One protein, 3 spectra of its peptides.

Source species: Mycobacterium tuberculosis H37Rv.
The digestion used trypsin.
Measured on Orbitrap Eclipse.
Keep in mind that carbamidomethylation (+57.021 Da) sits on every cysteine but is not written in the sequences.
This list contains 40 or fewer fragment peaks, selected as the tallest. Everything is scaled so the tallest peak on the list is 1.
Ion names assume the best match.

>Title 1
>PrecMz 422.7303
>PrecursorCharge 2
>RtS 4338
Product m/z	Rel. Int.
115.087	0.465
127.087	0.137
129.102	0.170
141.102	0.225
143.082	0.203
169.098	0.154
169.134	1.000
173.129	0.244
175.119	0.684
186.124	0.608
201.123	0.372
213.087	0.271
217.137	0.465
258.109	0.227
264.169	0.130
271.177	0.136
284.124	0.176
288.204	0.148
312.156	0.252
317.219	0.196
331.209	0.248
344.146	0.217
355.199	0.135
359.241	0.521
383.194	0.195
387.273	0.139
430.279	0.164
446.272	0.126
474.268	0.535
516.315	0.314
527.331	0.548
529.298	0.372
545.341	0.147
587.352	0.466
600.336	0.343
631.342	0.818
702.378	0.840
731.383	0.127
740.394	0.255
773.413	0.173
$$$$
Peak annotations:
| m/z | ion |
|---|---|
| 702.378 | y(6) |
| 175.119 | y(1) |
| 474.268 | y(4) |
| 359.241 | y(3) |
| 587.352 | y(5) |
| 115.087 | a(2) |
| 258.109 | b(3) |
| 344.146 | int(DLD) |
| 143.082 | b(2) |
| 773.413 | y(7) |
Rank 1: AADLDLAR - 0.98

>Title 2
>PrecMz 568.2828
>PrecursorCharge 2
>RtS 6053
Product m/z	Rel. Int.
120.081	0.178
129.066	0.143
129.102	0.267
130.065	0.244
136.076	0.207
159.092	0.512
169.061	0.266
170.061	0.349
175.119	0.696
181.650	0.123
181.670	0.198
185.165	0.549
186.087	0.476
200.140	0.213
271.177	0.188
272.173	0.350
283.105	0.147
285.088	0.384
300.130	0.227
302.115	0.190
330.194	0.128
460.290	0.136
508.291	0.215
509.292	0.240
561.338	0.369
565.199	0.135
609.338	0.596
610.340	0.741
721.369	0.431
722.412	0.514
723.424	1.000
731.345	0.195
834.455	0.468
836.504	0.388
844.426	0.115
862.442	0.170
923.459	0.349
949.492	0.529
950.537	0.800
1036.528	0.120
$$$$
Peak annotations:
| m/z | ion |
|---|---|
| 175.119 | y(1) |
| 159.092 | imm(W) |
| 834.455 | y(7) |
| 721.369 | y(6) |
| 561.338 | y(5) |
| 302.115 | b(2) |
| 271.177 | y(2)-NH3 |
| 460.290 | y(4) |
Rank 1: WDLCTATLR - 0.99

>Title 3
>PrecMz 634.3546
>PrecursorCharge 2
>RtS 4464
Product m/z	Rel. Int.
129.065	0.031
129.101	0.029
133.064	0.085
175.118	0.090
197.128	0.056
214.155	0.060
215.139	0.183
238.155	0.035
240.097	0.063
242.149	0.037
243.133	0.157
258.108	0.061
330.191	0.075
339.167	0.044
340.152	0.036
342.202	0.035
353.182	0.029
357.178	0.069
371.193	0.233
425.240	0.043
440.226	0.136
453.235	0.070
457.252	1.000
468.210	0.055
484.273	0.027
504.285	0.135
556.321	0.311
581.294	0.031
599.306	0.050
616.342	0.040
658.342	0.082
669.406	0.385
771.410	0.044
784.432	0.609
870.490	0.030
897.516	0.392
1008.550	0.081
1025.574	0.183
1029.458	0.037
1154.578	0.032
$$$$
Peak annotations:
| m/z | ion |
|---|---|
| 457.252 | y(4) |
| 784.432 | y(7) |
| 897.516 | y(8) |
| 669.406 | y(6) |
| 556.321 | y(5) |
| 371.193 | b(3) |
| 215.139 | a(2) |
| 1025.574 | y(9) |
| 243.133 | b(2) |
| 440.226 | y(4)-NH3 |
| 504.285 | y(9)-H2O²⁺ |
| 175.118 | y(1) |
| 1008.550 | y(9)-NH3 |
| 357.178 | int(QLD) |
| 240.097 | int(EQ-H2O) |
| 258.108 | int(EQ) |
| 214.155 | int(QL-CO) |
| 197.128 | int(VP) |
| 599.306 | b(5) |
| 425.240 | int(DLVP) |
| 242.149 | int(QL) |
| 342.202 | int(LDL) |
| 581.294 | b(5)-H2O |
| 353.182 | b(3)-H2O |
| 484.273 | b(4) |
Rank 1: LEQLDLVPANR - 0.99

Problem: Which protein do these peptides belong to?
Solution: Malonyl CoA-acyl carrier protein transacylase (fabD, P9WNG5).

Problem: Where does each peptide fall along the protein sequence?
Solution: AADLDLAR (36-43), LEQLDLVPANR (146-156), WDLCTATLR (250-258).

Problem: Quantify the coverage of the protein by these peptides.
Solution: Coverage = 28/302 residues = 9%.